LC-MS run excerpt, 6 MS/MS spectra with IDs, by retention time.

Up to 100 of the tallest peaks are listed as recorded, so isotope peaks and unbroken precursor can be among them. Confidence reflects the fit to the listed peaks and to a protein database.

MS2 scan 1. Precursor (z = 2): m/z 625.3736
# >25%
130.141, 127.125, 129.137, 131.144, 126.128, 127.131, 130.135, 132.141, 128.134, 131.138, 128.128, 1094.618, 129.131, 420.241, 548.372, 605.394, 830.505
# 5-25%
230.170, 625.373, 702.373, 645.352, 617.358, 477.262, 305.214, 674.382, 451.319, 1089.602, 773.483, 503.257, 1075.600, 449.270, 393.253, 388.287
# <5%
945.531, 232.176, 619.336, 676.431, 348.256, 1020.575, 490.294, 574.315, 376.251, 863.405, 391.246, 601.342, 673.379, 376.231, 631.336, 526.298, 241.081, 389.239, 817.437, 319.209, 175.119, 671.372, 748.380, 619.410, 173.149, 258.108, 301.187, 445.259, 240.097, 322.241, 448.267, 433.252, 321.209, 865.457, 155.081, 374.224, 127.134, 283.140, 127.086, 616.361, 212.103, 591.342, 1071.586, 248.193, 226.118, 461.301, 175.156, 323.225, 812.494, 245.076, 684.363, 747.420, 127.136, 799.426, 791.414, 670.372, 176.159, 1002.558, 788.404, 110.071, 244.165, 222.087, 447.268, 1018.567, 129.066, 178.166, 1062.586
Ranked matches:
- (tmtpro)-DGPAGPK(tmtpro)	99%
Calculated mass: 1248.7323 Da | Share of listed intensity explained: 83%
Matched peaks:
- 130.141: tag reporter
- 127.125: tag reporter
- 129.137: tag reporter
- 131.144: tag reporter
- 126.128: tag reporter
- 127.131: tag reporter
- 130.135: tag reporter
- 132.141: tag reporter
- 128.134: tag reporter
- 131.138: tag reporter
- 128.128: tag reporter
- 129.131: tag reporter
- 420.241: b1
- 548.372: y2
- 605.394: y3
- 830.505: y6
- 625.373: parent^2
- 702.373: b5
- 645.352: b4
- 617.358: a4
- 477.262: b2
- 305.214: intact tag
- 674.382: a5
- 451.319: y1
- 773.483: y5
- 449.270: a2
- 676.431: y4
- 574.315: b3
- 155.081: int. GP
- 127.134: tag reporter
- 283.140: int. GPAG
- 127.086: int. GP-28
- 226.118: int. GPA
- 684.363: b5-18
- 127.136: tag reporter
- 799.426: b6
- 129.066: int. AG

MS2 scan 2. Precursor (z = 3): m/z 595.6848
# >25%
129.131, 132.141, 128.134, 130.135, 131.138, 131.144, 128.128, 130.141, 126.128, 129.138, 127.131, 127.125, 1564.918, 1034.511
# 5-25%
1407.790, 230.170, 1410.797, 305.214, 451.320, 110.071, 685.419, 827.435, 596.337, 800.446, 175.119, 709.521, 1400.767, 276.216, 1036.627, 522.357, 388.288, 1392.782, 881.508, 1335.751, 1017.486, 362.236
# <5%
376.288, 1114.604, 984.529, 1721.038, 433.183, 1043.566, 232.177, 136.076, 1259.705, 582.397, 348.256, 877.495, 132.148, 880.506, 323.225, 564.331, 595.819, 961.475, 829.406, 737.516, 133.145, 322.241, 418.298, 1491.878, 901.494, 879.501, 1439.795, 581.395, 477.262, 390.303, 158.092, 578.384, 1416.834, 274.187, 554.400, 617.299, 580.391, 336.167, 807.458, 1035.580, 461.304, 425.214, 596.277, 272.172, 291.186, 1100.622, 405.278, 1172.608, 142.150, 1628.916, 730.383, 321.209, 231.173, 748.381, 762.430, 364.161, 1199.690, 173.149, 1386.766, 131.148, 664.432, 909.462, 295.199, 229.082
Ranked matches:
- (tmtpro)-K(tmtpro)M(ox)TDYAK(tmtpro)	90%
Calculated mass: 1784.0324 Da | Share of listed intensity explained: 75%
Matched peaks:
- 129.131: tag reporter
- 132.141: tag reporter
- 128.134: tag reporter
- 130.135: tag reporter
- 131.138: tag reporter
- 131.144: tag reporter
- 128.128: tag reporter
- 130.141: tag reporter
- 126.128: tag reporter
- 129.138: tag reporter
- 127.131: tag reporter
- 127.125: tag reporter
- 305.214: intact tag
- 451.320: y1
- 685.419: y3
- 800.446: y4
- 709.521: a1
- 1036.627: b4-64
- 522.357: y2
- 984.529: y6-64
- 136.076: immonium Y
- 132.148: tag reporter
- 737.516: b1
- 133.145: tag reporter
- 901.494: y5
- 1100.622: b4
- 1199.690: b5-64
- 131.148: tag reporter

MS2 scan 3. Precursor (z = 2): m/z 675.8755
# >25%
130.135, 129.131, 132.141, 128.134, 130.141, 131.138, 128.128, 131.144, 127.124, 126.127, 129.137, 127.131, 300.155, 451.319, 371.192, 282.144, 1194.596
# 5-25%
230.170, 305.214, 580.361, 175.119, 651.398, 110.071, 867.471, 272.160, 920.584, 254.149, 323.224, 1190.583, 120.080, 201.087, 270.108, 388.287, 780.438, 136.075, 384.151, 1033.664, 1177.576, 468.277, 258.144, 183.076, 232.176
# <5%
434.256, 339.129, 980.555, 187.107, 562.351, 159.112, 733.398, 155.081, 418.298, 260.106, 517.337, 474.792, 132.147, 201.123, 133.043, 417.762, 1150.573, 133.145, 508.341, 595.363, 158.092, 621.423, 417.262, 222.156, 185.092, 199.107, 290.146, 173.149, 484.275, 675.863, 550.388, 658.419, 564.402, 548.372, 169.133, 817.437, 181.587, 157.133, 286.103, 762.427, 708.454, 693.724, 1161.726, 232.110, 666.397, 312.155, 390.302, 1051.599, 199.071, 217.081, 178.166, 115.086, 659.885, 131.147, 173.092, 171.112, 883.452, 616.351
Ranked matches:
- (ac)-ASVALSEAEK(tmtpro)	99%
Calculated mass: 1349.7363 Da | Share of listed intensity explained: 82%
Matched peaks:
- 130.135: tag reporter
- 129.131: tag reporter
- 132.141: tag reporter
- 128.134: tag reporter
- 130.141: tag reporter
- 131.138: tag reporter
- 128.128: tag reporter
- 131.144: tag reporter
- 127.124: tag reporter
- 126.127: tag reporter
- 129.137: tag reporter
- 127.131: tag reporter
- 300.155: b3
- 451.319: y1
- 371.192: b4
- 282.144: b3-18
- 305.214: intact tag
- 580.361: y2
- 651.398: y3
- 867.471: y5
- 272.160: a3
- 201.087: b2
- 780.438: y4
- 258.144: int. SVA
- 183.076: b2-18
- 980.555: y6
- 187.107: int. SV
- 562.351: y2-18
- 159.112: int. SV-28
- 132.147: tag reporter
- 201.123: int. LS
- 133.145: tag reporter
- 484.275: b5
- 762.427: y4-18
- 1051.599: y7
- 199.071: int. SE-18
- 217.081: int. SE
- 131.147: tag reporter
- 173.092: a2
- 171.112: int. VA

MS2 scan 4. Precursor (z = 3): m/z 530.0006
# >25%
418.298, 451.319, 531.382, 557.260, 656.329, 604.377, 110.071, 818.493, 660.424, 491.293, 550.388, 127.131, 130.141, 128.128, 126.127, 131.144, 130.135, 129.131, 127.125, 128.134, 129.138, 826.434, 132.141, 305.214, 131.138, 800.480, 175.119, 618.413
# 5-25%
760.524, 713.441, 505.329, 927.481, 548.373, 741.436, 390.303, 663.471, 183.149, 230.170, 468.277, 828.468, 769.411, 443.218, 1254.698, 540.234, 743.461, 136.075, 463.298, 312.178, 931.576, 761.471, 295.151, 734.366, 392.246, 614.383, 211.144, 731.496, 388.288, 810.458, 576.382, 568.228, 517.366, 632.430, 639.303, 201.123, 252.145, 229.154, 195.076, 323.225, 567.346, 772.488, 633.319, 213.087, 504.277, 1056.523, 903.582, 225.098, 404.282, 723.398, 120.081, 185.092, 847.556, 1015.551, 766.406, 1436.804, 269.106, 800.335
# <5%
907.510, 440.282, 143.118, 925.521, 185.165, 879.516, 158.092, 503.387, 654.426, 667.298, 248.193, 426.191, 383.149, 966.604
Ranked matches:
- (tmtpro)-WLHSPLVK(tmtpro)	99%
Calculated mass: 1586.9794 Da | Share of listed intensity explained: 46%
Matched peaks:
- 451.319: y1
- 604.377: b2
- 110.071: immonium H
- 491.293: b1
- 550.388: y2
- 127.131: tag reporter
- 130.141: tag reporter
- 128.128: tag reporter
- 126.127: tag reporter
- 131.144: tag reporter
- 130.135: tag reporter
- 129.131: tag reporter
- 127.125: tag reporter
- 128.134: tag reporter
- 129.138: tag reporter
- 132.141: tag reporter
- 305.214: intact tag
- 131.138: tag reporter
- 760.524: y4
- 713.441: a3
- 741.436: b3
- 663.471: y3
- 828.468: b4
- 463.298: a1
- 810.458: b4-18
- 576.382: a2
- 847.556: y5
- 907.510: b5-18
- 925.521: b5
- 966.604: y6-18
Likely interfering peptide: (tmtpro)-LLETGLVNMHR (3+), giving y1 175.119, y2 312.178, y3 443.218, b2 531.382, y4 557.260, y5 656.329, b3 660.424, b4 761.471, y6 769.411, b5 818.493, y7 826.434, y8 927.481, b6 931.576, y9 1056.523

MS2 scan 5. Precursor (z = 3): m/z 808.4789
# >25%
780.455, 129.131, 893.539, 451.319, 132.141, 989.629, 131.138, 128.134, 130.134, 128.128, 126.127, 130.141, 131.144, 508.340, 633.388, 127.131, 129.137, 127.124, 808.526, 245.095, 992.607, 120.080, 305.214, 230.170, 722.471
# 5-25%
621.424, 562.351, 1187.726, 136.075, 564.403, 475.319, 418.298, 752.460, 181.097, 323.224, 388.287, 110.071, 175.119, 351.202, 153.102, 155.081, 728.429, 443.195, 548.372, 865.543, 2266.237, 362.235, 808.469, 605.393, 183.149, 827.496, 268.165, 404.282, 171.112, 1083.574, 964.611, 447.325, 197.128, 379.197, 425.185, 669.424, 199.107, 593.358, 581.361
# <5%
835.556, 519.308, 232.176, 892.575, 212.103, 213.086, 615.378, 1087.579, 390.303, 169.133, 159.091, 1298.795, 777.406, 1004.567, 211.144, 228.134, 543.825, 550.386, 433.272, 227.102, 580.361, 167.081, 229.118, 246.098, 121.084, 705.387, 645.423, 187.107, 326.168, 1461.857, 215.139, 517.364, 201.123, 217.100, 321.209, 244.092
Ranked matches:
- (tmtpro)-GISAFLVPM(ox)PTPGLTLGK(tmtpro)	99%
Calculated mass: 2422.4155 Da | Share of listed intensity explained: 80%
Matched peaks:
- 780.455: b5
- 129.131: tag reporter
- 893.539: b6
- 451.319: y1
- 132.141: tag reporter
- 989.629: y7
- 131.138: tag reporter
- 128.134: tag reporter
- 130.134: tag reporter
- 128.128: tag reporter
- 126.127: tag reporter
- 130.141: tag reporter
- 131.144: tag reporter
- 508.340: y2
- 633.388: b4
- 127.131: tag reporter
- 129.137: tag reporter
- 127.124: tag reporter
- 245.095: int. PM(ox)
- 992.607: b7
- 120.080: immonium F
- 305.214: intact tag
- 722.471: y4
- 621.424: y3
- 562.351: b3
- 1187.726: y9
- 475.319: b2
- 752.460: a5
- 181.097: int. PT-18
- 155.081: int. PG
- 443.195: int. PM(ox)PT
- 865.543: a6
- 362.235: b1
- 605.393: a4
- 268.165: int. PGL
- 171.112: int. GL
- 964.611: a7
- 447.325: a2
- 197.128: int. VP
- 199.107: int. PT
- 835.556: y5
- 892.575: y6
- 615.378: b4-18
- 169.133: int. VP-28
- 246.098: int. PM(ox)+i
- 121.084: immonium F+i
- 215.139: int. LT
- 201.123: int. IS
- 217.100: int. PM(ox)-28

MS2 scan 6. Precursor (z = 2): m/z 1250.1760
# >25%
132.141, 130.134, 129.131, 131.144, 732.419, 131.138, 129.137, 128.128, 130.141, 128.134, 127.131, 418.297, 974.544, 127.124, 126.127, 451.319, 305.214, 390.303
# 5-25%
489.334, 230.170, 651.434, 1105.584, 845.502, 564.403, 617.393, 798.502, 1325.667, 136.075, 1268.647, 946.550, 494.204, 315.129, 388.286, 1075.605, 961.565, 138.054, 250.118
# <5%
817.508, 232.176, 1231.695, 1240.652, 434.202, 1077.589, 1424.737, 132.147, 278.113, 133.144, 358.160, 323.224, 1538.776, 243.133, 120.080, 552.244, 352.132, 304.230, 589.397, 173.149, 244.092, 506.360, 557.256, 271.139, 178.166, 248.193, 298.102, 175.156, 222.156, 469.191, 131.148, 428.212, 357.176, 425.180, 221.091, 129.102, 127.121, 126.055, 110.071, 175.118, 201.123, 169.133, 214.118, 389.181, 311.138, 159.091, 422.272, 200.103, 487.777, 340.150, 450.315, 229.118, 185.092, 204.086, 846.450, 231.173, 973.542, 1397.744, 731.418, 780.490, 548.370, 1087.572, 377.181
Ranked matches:
- (tmtpro)-IAQDLEMYGVNYFSIK(tmtpro)	99%
Calculated mass: 2498.3376 Da | Share of listed intensity explained: 93%
Matched peaks:
- 132.141: tag reporter
- 130.134: tag reporter
- 129.131: tag reporter
- 131.144: tag reporter
- 732.419: b4
- 131.138: tag reporter
- 129.137: tag reporter
- 128.128: tag reporter
- 130.141: tag reporter
- 128.134: tag reporter
- 127.131: tag reporter
- 418.297: b1
- 974.544: b6
- 127.124: tag reporter
- 126.127: tag reporter
- 451.319: y1
- 305.214: intact tag
- 390.303: a1
- 489.334: b2
- 651.434: y3
- 1105.584: b7
- 845.502: b5
- 564.403: y2
- 617.393: b3
- 798.502: y4
- 1325.667: b9
- 136.075: immonium Y
- 1268.647: b8
- 946.550: a6
- 315.129: int. AQD
- 1075.605: y6
- 961.565: y5
- 250.118: int. NY-28
- 817.508: a5
- 1231.695: y8
- 1240.652: a8
- 434.202: int. YGVN
- 1077.589: a7
- 1424.737: b10
- 132.147: tag reporter
- 278.113: int. NY
- 133.144: tag reporter
- 358.160: int. DLE
- 1538.776: b11
- 243.133: int. LE
- 120.080: immonium F
- 352.132: int. MYG
- 589.397: a3
- 244.092: int. QD
- 271.139: int. GVN
- 131.148: tag reporter
- 428.212: int. AQDL
- 357.176: int. QDL
- 425.180: int. NYF
- 221.091: int. YG
- 127.121: tag reporter
- 201.123: int. SI
- 214.118: int. VN
- 311.138: int. YF
- 200.103: int. AQ
- 340.150: int. DLE-18
- 229.118: int. DL
- 780.490: y4-18
- 1087.572: b7-18
- 377.181: int. VNY

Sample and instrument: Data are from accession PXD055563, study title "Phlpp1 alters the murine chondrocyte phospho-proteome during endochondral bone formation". The sample originates from Mus musculus. Conditions of this sample: material: chondrocytes; extract: total protein (unenriched); fraction: 01. The proteins were cleaved with trypsin. Acquisition was done on Orbitrap Fusion Lumos.